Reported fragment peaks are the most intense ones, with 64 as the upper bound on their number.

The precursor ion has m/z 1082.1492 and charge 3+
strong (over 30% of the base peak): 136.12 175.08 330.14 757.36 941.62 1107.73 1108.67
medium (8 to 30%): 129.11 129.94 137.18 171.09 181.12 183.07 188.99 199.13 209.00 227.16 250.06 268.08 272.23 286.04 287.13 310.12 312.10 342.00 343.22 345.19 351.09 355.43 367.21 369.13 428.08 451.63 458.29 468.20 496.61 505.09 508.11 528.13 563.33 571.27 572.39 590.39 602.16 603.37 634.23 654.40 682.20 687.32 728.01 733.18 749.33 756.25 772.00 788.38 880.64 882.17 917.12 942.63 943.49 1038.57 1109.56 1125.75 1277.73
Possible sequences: unidentified

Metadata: The sample material stems from Mus musculus. The mass spectrometer used for acquisition was Orbitrap Fusion Lumos. Low-resolution MS/MS; allow 0.5 m/z on fragment masses.